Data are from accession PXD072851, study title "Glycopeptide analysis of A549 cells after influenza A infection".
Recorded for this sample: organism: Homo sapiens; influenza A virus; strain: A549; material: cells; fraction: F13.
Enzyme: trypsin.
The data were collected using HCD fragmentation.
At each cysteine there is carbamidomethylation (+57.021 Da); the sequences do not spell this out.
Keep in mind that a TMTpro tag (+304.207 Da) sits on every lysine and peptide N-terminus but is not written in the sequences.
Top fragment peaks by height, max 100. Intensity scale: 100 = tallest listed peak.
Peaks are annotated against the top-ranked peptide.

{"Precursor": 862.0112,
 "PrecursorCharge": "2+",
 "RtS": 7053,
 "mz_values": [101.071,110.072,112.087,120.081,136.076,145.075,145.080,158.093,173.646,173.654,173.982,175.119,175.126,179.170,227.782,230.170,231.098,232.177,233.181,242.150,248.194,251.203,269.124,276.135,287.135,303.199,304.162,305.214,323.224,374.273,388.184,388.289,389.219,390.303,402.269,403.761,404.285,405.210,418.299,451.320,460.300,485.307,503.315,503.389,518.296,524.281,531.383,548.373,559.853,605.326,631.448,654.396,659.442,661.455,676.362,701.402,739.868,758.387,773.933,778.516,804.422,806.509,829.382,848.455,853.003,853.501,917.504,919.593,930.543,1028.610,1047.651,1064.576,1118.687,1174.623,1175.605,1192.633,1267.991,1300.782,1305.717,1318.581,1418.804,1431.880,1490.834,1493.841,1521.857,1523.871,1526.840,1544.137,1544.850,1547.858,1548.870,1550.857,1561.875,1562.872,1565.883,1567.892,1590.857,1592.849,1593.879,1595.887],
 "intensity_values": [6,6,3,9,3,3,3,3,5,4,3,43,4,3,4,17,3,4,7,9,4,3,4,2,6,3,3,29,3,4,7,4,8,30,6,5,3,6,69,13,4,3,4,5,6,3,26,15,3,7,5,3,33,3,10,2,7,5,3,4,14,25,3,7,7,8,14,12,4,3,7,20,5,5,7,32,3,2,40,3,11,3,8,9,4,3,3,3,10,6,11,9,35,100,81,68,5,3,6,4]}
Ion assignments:
175.12  y(1) +R
304.16  y(2) +E
405.21  y(3) +T
518.30  y(4) +I
605.33  y(5) +S
676.36  y(6) +A
804.42  y(7) +Q
917.50  y(8) +L
1064.58  y(9) +F
1192.63  y(10) +Q
1305.72  y(11) +I
418.30  b(1) +L
531.38  b(2) +I
659.44  b(3) +Q
806.51  b(4) +F
919.59  b(5) +L
1047.65  b(6) +Q
1118.69  b(7) +A
158.09  y(1)-NH3
287.14  y(2)-NH3
388.18  y(3)-NH3
524.28  y(9)-NH3 2+
1174.62  y(10)-H2O
1175.61  y(10)-NH3
390.30  a(1)
503.39  a(2)
631.45  a(3)
778.52  a(4)
853.00  parent-H2O 2+
853.50  parent-NH3 2+
231.10  int TE
242.15  int IQ
276.14  int QF
389.22  int IQF
101.07  imm(Q)
112.09  imm(R-NH3)
120.08  imm(F)
305.21  tag ion
ID: LIQFLQASITER (confidence 0.99)
Modifications: only the fixed ones
Molecular formula: C72[13C]7H132N18[15N]2O22
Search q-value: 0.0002
Taxon: Homo sapiens
Measured neutral mass: 1722.008 Da
Order taken from the database: none